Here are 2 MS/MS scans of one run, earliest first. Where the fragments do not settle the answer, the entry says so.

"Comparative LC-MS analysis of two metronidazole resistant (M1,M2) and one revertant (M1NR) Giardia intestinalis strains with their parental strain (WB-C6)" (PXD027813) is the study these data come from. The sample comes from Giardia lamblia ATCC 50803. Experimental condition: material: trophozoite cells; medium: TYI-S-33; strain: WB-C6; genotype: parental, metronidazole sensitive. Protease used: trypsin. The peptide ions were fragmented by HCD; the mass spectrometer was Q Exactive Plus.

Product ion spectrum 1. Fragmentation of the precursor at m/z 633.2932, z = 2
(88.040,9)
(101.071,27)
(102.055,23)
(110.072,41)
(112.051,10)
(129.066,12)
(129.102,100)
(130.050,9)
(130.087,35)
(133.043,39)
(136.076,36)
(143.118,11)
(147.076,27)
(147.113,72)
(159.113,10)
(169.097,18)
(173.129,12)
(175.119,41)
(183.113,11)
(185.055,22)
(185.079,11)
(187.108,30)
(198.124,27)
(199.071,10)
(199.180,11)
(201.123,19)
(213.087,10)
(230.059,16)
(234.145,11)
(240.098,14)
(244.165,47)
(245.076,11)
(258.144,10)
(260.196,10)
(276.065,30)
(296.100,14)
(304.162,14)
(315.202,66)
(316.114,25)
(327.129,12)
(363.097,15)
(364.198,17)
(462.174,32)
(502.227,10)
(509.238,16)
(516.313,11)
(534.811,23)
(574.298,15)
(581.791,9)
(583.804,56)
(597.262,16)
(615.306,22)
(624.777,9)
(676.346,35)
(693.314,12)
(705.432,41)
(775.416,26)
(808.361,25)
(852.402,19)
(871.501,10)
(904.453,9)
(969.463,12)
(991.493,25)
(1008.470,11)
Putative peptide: EQSLSC[+57.0215]TEGVR
Reliability: toss-up, 50%
Also possible: something unlisted [toss-up, 50%]
Observed mass: 1264.572 Da
Fragment assignments:
(88.040,9) <unassigned>
(101.071,27) <immonium Q>
(102.055,23) <a1>
(110.072,41) <unassigned>
(112.051,10) <unassigned>
(129.066,12) <unassigned>
(129.102,100) <unassigned>
(130.050,9) <unassigned>
(130.087,35) <unassigned>
(133.043,39) <immonium C(cam)>
(136.076,36) <unassigned>
(143.118,11) <unassigned>
(147.076,27) <unassigned>
(147.113,72) <unassigned>
(159.113,10) <unassigned>
(169.097,18) <unassigned>
(173.129,12) <unassigned>
(175.119,41) <y1>
(183.113,11) <unassigned>
(185.055,22) <unassigned>
(185.079,11) <unassigned>
(187.108,30) <unassigned>
(198.124,27) <unassigned>
(199.071,10) <unassigned>
(199.180,11) <unassigned>
(201.123,19) <unassigned>
(213.087,10) <unassigned>
(230.059,16) <unassigned>
(234.145,11) <unassigned>
(240.098,14) <b2-H2O>
(244.165,47) <unassigned>
(245.076,11) <unassigned>
(258.144,10) <unassigned>
(260.196,10) <unassigned>
(276.065,30) <unassigned>
(296.100,14) <unassigned>
(304.162,14) <unassigned>
(315.202,66) <unassigned>
(316.114,25) <unassigned>
(327.129,12) <b3-H2O>
(363.097,15) <unassigned>
(364.198,17) <unassigned>
(462.174,32) <unassigned>
(502.227,10) <unassigned>
(509.238,16) <unassigned>
(516.313,11) <unassigned>
(534.811,23) <unassigned>
(574.298,15) <unassigned>
(581.791,9) <unassigned>
(583.804,56) <unassigned>
(597.262,16) <unassigned>
(615.306,22) <unassigned>
(624.777,9) <parent-NH3²⁺>
(676.346,35) <unassigned>
(693.314,12) <unassigned>
(705.432,41) <unassigned>
(775.416,26) <unassigned>
(808.361,25) <y7>
(852.402,19) <unassigned>
(871.501,10) <unassigned>
(904.453,9) <unassigned>
(969.463,12) <unassigned>
(991.493,25) <unassigned>
(1008.470,11) <y9>

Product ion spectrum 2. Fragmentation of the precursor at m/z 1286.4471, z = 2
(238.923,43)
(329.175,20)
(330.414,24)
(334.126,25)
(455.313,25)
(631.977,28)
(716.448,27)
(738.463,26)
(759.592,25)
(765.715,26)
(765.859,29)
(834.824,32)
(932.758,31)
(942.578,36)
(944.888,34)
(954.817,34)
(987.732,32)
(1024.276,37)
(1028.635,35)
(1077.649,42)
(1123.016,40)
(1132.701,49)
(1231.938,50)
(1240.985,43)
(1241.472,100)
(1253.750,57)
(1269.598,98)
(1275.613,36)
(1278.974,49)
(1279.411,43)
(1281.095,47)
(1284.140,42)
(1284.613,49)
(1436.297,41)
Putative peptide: not identified
Observed mass: 2570.880 Da